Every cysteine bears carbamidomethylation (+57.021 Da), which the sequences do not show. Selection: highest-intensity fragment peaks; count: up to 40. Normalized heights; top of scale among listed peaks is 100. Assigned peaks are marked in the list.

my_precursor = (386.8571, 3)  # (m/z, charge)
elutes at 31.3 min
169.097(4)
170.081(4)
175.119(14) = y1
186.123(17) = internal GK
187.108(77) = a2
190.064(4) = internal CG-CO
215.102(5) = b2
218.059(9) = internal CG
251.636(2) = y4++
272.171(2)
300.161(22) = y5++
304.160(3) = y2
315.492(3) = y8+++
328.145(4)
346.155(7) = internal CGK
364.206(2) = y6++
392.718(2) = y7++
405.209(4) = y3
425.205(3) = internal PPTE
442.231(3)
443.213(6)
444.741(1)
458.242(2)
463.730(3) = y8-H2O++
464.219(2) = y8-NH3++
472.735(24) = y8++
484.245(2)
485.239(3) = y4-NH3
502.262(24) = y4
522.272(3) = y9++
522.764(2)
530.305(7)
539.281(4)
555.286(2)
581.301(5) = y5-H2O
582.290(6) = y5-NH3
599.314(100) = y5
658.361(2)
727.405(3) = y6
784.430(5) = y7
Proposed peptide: DVCGKPPTER
ID confidence: 99%
PTMs: only the fixed ones | Molecular formula: C47H79N15O17S | Calculated monoisotopic mass: 1157.5499 Da | Error: -0.4 ppm | Bonds covered: 9 of 9 | Residues the ladder does not order: none

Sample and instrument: Taxonomy: Arabidopsis thaliana. Peptides were generated by digestion with trypsin.